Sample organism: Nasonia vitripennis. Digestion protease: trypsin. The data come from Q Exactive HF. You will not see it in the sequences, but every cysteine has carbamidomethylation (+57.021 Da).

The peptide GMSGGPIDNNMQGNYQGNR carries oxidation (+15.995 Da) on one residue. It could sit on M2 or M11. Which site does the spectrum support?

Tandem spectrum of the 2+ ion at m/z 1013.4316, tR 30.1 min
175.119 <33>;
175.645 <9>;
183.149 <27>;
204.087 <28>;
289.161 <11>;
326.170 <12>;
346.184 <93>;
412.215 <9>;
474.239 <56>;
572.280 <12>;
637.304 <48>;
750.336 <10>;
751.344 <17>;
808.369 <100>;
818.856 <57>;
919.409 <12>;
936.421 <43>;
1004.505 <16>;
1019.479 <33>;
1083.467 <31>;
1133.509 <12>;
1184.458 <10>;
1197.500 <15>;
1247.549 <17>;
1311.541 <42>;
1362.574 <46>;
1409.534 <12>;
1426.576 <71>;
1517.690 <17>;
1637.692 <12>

Position of the modification: M11. Written out: GMSGGPIDNNM(ox)QGNYQGNR. M11 fits y14^2+ at 818.856, y11 at 1311.541 and y12 at 1426.576; the alternative, M2, fails to.

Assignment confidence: 0.99
Annotated peaks: 175.12 [y1] | 289.16 [y2] | 326.17 [internal PID] | 346.18 [y3] | 474.24 [y4] | 637.30 [y5] | 751.34 [y6] | 808.37 [y7] | 818.86 [y14^2+] | 919.41 [y17^2+] | 936.42 [y8] | 1083.47 [y9] | 1133.51 [y10-64] | 1197.50 [y10] | 1247.55 [y11-64] | 1311.54 [y11] | 1362.57 [y12-64] | 1409.53 [y12-17] | 1426.58 [y12]